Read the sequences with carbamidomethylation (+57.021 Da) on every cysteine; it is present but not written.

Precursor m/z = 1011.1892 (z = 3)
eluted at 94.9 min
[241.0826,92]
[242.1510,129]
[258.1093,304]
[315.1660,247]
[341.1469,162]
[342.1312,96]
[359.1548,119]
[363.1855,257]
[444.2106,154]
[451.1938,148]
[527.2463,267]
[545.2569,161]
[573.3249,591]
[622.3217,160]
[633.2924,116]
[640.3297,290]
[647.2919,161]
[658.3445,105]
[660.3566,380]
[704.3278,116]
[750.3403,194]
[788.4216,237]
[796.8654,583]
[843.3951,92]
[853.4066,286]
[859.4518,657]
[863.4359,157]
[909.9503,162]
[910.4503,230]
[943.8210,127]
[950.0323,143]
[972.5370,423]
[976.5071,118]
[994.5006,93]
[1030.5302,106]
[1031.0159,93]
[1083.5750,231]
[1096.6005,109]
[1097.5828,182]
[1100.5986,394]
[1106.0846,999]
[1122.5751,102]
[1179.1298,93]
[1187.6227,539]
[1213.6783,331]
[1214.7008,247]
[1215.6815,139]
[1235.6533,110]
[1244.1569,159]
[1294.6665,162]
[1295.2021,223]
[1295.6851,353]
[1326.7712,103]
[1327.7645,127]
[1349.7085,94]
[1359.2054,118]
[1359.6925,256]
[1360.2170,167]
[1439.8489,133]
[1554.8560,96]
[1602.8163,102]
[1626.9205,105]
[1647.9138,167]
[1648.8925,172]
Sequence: SVQETLYPSEHIADLLIQLAQSPLSEK with a sodium ion in place of a proton (+21.982 Da) (unlocalised) (very likely, 90%)
Peak annotations: 363.19 is y3; 573.32 is y5; 660.36 is y6; 788.42 is y7; 859.45 is y8; 972.54 is y9; 1100.60 is y10; 1213.68 is y11; 1326.77 is y12; 1439.85 is y13; 1554.86 is y14; 1106.08 is y20(2+); 1187.62 is y21(2+); 1244.16 is y22(2+); 1294.67 is y23(2+); 1359.21 is y24(2+); 315.17 is b3; 444.21 is b4; 545.26 is b5; 658.34 is b6; 647.29 is b11(2+); 796.87 is b14(2+); 853.41 is b15(2+); 909.95 is b16(2+); 1030.53 is b18(2+); 1122.58 is b20(2+); 1083.58 is y10-NH3; 1097.58 is y20-NH3(2+); 1235.65 is y22-NH3(2+); 527.25 is b5-H2O; 640.33 is b6-H2O; 242.15 is internal-IQ; 258.11 is internal-QE; 341.15 is internal-QET-H2O; 359.15 is internal-QET; 910.45 is b16(2+) isotope; 1327.76 is y12 isotope

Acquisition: The sample was digested using trypsin. Fragmentation was carried out by HCD.